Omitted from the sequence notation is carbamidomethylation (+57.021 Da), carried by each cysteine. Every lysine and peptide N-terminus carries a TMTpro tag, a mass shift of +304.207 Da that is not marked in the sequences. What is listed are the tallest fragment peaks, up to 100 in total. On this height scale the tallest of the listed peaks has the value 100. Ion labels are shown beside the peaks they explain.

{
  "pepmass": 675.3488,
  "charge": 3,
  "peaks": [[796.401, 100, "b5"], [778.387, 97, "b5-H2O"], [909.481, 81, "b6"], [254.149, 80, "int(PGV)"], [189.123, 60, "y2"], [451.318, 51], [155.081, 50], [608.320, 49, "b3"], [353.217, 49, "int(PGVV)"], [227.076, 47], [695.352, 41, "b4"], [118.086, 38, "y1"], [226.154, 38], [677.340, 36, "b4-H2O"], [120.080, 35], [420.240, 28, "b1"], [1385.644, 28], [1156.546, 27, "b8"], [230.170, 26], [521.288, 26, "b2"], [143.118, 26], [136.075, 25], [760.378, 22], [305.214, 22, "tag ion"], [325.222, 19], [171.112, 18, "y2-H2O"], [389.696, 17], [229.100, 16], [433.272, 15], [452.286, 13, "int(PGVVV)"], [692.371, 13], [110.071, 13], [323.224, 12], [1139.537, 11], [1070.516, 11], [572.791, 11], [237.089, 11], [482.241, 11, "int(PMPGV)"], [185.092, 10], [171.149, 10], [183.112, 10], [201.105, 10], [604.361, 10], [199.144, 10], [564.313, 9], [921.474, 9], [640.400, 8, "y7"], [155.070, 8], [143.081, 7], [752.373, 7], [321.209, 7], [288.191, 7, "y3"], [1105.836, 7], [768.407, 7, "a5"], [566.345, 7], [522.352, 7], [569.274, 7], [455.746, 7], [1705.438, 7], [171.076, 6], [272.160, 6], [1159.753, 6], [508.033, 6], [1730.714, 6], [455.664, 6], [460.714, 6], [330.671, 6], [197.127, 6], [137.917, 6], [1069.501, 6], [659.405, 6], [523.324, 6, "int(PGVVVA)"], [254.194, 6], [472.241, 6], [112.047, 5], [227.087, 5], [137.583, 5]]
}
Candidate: DTSSTLCSPMPGVVVAV - firm, 99%
Modifications: only the fixed ones
Monoisotopic mass: 2023.0291 Da
Precursor mass error: -2.2 ppm
Protein: Propionyl-CoA carboxylase alpha chain, mitochondrial (Pcca, A0A8I6A8G9)
Position in protein: 668-684
Protein's organism: Rattus norvegicus
Measured neutral mass: 2023.025 Da
Residues whose order the peaks leave open: C7-S8, P9-M10, P11-V14

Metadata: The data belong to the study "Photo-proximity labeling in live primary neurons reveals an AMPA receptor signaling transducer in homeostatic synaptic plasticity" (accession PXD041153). The sample analysed here came from Rattus norvegicus. Sample conditions: material: primary neurons. Digestion protease: trypsin. Spectra from Orbitrap Exploris 480. Where isotope peaks gave a fragment's charge, it was converted to its singly charged m/z.